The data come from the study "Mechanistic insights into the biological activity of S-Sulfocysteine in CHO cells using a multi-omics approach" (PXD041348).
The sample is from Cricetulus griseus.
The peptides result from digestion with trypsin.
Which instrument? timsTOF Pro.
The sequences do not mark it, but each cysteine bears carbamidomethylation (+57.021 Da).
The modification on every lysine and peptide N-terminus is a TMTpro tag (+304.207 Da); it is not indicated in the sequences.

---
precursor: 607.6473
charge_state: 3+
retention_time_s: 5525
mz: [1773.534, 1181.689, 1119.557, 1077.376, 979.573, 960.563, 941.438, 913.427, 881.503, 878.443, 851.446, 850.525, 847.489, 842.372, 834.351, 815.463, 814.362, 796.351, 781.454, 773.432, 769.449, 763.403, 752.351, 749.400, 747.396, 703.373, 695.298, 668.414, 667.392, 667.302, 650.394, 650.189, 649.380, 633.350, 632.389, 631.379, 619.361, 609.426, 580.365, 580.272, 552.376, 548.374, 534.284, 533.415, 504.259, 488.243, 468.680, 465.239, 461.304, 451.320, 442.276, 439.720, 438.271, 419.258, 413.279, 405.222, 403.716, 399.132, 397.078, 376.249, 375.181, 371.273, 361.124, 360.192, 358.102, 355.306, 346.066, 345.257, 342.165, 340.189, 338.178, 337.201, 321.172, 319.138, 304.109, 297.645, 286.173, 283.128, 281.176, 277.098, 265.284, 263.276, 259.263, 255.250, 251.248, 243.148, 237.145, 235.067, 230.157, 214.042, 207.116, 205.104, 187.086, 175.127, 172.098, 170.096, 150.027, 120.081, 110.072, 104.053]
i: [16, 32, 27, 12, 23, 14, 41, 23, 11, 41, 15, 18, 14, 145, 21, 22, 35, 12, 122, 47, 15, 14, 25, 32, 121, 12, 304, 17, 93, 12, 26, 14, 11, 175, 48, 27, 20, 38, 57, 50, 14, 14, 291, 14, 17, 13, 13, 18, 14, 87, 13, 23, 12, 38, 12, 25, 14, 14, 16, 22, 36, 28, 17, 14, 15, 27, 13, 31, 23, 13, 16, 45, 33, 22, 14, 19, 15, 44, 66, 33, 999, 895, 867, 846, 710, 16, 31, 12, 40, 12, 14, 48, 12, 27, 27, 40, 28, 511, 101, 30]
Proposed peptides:
- NDVNMEFSEK - 95%
Mods: only the fixed ones
Theoretical neutral mass: 1819.9271 Da
Bonds covered: 8 of 9
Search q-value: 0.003
Observed mass: 1819.920 Da
Matched peaks:
104.053  M immonium
120.081  F immonium
419.258  b1
451.320  y1
534.284  b2
580.365  y2
633.350  b3
649.380  y3-H2O
667.392  y3
747.396  b4
878.443  b5